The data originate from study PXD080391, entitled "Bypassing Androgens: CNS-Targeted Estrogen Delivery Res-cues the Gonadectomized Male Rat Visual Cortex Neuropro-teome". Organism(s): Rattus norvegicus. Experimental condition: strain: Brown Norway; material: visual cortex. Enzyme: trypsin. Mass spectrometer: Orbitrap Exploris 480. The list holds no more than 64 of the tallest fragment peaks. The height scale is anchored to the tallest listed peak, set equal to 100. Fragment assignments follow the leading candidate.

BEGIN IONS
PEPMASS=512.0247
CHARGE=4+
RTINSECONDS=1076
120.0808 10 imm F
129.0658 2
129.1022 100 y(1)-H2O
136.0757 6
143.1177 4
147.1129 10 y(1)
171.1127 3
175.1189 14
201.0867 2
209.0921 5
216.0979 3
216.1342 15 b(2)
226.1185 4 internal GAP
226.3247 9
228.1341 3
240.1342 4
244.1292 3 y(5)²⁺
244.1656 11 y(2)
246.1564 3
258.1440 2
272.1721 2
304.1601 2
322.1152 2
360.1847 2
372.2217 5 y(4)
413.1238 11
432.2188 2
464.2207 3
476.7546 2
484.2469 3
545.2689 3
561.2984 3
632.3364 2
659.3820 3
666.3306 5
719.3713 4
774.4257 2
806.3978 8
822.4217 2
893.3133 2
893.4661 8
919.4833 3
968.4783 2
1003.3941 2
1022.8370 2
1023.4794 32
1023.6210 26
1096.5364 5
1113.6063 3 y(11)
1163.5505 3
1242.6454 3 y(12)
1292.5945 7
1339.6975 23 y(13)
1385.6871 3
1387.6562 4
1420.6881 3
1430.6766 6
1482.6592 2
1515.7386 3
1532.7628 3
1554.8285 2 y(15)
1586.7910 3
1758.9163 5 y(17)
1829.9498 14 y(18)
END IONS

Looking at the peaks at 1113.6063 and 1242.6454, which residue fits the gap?
The match is glutamate (E): gap 129.0391, residue mass 129.0426.

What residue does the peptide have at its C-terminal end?
Residue: lysine (K).

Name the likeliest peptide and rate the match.
SKAGFSKPEASRPSKN[Deamidated]GAPK (prob. 0.95)